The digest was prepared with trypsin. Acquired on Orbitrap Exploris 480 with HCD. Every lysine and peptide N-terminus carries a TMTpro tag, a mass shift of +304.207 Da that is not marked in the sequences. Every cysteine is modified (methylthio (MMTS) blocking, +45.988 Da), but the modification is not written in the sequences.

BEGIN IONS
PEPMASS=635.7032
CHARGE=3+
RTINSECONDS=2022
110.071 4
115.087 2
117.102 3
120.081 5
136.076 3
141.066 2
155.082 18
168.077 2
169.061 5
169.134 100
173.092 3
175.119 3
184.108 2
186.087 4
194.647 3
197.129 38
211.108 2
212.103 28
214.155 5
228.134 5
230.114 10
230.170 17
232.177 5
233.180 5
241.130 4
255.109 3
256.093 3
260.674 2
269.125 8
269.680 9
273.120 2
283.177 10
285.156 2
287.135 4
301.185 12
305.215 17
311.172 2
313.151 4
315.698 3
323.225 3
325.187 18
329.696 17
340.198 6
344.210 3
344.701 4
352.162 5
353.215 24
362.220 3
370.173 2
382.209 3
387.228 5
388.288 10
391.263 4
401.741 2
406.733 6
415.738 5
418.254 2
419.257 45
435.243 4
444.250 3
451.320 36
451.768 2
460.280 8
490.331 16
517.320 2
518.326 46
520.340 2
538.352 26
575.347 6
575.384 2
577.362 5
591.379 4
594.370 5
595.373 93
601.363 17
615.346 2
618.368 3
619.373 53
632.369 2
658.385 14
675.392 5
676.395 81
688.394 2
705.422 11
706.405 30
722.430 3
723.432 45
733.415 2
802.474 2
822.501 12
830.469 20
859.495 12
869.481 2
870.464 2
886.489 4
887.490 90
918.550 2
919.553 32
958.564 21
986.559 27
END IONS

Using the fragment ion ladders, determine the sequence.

A neutral mass of 1904.088 Da follows from the precursor at m/z 635.7032 with charge 3+.

Reading the y ions from the C-terminus, with water plus a proton (19.018) as the start:
y1 451.320: +432.302 = K(+304.21)
y2 538.352: +87.032 = S
y3 595.373: +57.021 = G
y4 723.432: +128.059 = Q
y5 822.501: +99.069 = V
y6 919.553: +97.052 = P
Difference between MH+ and the last y ion: 985.54 = an unread stretch

For the b series, read from the N-terminus and start from a proton (1.007):
b1 419.257: +418.250 = N with the terminal +304.21
b2 518.326: +99.069 = V
b3 619.373: +101.047 = T
b4 676.395: +57.022 = G
b6 830.469: +154.074 = perhaps G + P (order unknown)
b7 887.490: +57.021 = G
b8 986.559: +99.069 = V

Putting the steps together: NVTG[154.074 Da]GVPVQGSK. This is not a full sequence.

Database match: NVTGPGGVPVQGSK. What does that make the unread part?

The gap of 154.074 is PG, calculated 154.074.
Its calculated mass is 1904.098 Da, and the precursor gives 1904.088.

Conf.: confident, 99%
Fragment ions:
| m/z | ion |
|---|---|
| 451.320 | y1 |
| 538.352 | y2 |
| 269.680 | y2^2 |
| 595.373 | y3 |
| 723.432 | y4 |
| 362.220 | y4^2 |
| 822.501 | y5 |
| 919.553 | y6 |
| 460.280 | y6^2 |
| 419.257 | b1 |
| 518.326 | b2 |
| 619.373 | b3 |
| 676.395 | b4 |
| 830.469 | b6 |
| 887.490 | b7 |
| 986.559 | b8 |
| 520.340 | y2-H2O |
| 260.674 | y2-H2O^2 |
| 577.362 | y3-H2O |
| 705.422 | y4-H2O |
| 706.405 | y4-NH3 |
| 353.215 | y4-H2O^2 |
| 451.768 | y6-NH3^2 |
| 601.363 | b3-H2O |
| 658.385 | b4-H2O |
| 869.481 | b7-H2O |
| 870.464 | b7-NH3 |
| 391.263 | a1 |
| 490.331 | a2 |
| 591.379 | a3 |
| 802.474 | a6 |
| 859.495 | a7 |
| 958.564 | a8 |
| 155.082 | internal-GP |
| 169.134 | internal-VP-CO |
| 186.087 | internal-QG |
| 197.129 | internal-VP |
| 212.103 | internal-GPG |
| 228.134 | internal-VQ |
| 255.109 | internal-QGS-H2O |
| 269.125 | internal-GPGG |
| 273.120 | internal-QGS |
| 285.156 | internal-VQG |
| 311.172 | internal-PGGV |
| 313.151 | internal-TGPG |
| 325.187 | internal-PVQ |
| 382.209 | internal-PVQG |
| 305.215 | intact tag |